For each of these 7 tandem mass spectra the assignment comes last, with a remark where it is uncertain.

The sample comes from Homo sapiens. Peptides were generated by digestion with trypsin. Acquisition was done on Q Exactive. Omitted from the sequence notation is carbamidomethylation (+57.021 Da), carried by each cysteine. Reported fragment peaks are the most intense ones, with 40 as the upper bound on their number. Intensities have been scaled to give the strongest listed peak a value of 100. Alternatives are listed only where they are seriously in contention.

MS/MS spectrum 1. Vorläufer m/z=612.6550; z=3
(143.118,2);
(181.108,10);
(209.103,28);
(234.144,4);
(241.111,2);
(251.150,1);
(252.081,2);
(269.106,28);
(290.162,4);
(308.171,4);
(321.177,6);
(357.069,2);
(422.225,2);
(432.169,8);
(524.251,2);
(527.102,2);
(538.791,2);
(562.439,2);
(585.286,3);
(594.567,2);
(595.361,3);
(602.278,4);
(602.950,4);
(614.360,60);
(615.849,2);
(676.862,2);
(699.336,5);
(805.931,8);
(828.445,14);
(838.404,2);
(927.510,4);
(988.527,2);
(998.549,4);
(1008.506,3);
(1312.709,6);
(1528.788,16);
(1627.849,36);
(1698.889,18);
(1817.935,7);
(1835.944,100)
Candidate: HAVSEGTK(+42.01)AVTKYTSSK [toss-up]; HAVSEGTKAVTK(+42.01)YTSSK [long shot]
Too few site-determining ions to place the modification firmly.
Fragment annotation, assuming the first:
1835.94: prec
1627.85: y15
209.10: b2
1698.89: y16
1528.79: y14
181.11: a2
1312.71: y12
321.18: y3
290.16: b3-H2O
308.17: b3
234.14: y2
585.29: y5
143.12: imm. K(ac)
422.23: y4
524.25: b5

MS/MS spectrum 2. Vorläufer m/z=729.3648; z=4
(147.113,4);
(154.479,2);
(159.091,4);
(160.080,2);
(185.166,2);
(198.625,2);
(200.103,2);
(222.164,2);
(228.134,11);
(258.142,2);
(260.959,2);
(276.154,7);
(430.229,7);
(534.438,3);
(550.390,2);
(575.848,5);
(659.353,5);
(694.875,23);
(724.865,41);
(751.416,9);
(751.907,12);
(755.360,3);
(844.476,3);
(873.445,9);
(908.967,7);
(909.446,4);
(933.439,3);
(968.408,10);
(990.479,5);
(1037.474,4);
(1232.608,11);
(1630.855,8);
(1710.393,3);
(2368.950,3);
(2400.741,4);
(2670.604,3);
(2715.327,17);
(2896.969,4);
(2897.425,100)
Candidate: QAQQERDELADEIANSSGKGALALE(+14.02)EK [long shot]
Fragment annotation:
724.87: prec-H2O^4
694.88: y14^2
2715.33: y25
968.41: b8-NH3
873.45: y17^2
751.42: y15^2
1630.86: y16
276.15: y2
908.97: y18^2
659.35: y13^2
147.11: y1
844.48: y8
258.14: y2-H2O
200.10: b2

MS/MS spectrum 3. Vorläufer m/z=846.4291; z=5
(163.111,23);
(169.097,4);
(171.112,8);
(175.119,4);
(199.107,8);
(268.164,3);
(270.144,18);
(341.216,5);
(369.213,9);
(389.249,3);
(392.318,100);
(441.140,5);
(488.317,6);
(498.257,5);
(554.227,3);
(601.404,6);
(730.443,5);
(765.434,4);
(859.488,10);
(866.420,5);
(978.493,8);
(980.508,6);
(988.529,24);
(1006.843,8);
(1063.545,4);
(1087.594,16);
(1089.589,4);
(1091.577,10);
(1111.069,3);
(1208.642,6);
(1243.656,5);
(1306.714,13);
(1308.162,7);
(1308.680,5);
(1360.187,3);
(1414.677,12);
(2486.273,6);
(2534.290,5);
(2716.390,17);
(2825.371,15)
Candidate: KYSVWIGGSILASLSTFQQMWISKQEYDESGPSIVHR [toss-up]
Fragment annotation:
1091.58: b10
978.49: b9
866.42: y15^2
175.12: y1
765.43: y7

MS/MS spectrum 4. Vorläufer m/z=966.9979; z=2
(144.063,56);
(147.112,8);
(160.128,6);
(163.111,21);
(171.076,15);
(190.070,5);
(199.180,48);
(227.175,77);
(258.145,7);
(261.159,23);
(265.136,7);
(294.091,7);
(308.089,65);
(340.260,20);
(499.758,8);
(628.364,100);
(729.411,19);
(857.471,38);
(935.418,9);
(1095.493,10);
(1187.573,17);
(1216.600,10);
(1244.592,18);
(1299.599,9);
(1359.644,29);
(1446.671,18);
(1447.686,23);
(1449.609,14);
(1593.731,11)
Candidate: LLLFSDGN(+0.98)SQGATPAAIEK [likely]; LLLFSDGNSQ(+0.98)GATPAAIEK [long shot]
Too few site-determining ions to place the modification firmly.
Fragment annotation, assuming the first:
628.36: y6
227.18: b2
199.18: a2
857.47: y9
1359.64: y14
261.16: int(LF)
1447.69: y15 isotope
340.26: b3
729.41: y7
1446.67: y15
1244.59: y13
1187.57: y12
1593.73: y16
147.11: y1
258.15: y2-H2O

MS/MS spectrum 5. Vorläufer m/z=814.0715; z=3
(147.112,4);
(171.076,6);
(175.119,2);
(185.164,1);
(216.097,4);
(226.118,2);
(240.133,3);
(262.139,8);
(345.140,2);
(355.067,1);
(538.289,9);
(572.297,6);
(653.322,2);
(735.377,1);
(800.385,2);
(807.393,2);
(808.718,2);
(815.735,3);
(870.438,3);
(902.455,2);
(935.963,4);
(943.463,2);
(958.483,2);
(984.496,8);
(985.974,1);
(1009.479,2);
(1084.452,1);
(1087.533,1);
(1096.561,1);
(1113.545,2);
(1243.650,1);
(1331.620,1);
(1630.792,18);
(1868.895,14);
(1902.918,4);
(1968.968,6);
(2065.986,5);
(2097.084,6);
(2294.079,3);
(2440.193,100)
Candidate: TNEKVELQELNDRFAN(+0.98)YIDK [very likely]; TNEKVELQ(+0.98)ELNDRFANYIDK [long shot]
Too few site-determining ions to place the modification firmly.
Monoisotopic mass: 2439.1918 Da; Precursor error: +0.4 ppm
Fragment annotation, assuming the first:
2440.19: prec
1868.90: y15
538.29: y4
262.14: y2
984.50: y16^2
572.30: b5
2065.99: b17
216.10: b2
1902.92: b16
147.11: y1
2294.08: b19
870.44: y14^2
653.32: y5
345.14: b3
943.46: b16-NH3^2

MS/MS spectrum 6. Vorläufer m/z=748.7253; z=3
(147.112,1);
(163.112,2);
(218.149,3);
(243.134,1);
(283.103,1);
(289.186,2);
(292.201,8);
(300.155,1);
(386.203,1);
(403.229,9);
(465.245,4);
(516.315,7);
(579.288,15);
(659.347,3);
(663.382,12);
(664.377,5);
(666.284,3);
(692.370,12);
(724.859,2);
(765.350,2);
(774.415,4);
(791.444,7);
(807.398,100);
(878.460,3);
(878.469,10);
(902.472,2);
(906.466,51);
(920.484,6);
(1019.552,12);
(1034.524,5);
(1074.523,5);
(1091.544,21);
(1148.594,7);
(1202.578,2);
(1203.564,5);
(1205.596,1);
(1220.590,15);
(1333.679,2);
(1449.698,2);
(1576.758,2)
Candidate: GFFIKPTVFGGVQDDM(+15.99)RIAK via the M+2 peak [likely]
Fragment annotation:
1091.54: y9
1019.55: y18^2
791.44: b7
1148.59: y10
1074.52: y9-NH3
774.42: b7-NH3
465.25: b4
218.15: y2
147.11: y1
1205.60: y11

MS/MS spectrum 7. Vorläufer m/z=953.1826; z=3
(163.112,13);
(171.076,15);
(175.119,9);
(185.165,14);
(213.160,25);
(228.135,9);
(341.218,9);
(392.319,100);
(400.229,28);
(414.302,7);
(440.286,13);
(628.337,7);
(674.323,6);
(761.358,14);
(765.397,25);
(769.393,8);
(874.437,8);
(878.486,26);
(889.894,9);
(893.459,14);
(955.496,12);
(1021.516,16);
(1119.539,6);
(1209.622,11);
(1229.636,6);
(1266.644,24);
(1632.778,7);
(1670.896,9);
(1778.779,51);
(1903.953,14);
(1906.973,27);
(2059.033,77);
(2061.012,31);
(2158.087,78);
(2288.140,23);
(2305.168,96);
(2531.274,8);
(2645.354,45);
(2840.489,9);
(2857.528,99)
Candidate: VLINLFVGTDDK(+14.02)NSVNHVIHIDQPR [likely]; VLINLFVGTDD(+14.02)KNSVNHVIHIDQPR [long shot]
Too few site-determining ions to place the modification firmly.
Fragment annotation, assuming the first:
2857.53: prec
2305.17: y20
2158.09: y19
2059.03: y18
2645.35: y23
400.23: y3
878.49: y7
765.40: y6
213.16: b2
1266.64: y22^2
2288.14: y20-NH3
1021.52: y18-NH3^2
185.17: a2
893.46: y15^2
440.29: b4
1209.62: y21^2
341.22: int(LIN)
228.14: int(IN)
175.12: y1
1670.90: y14
628.34: y5
1229.64: b22^2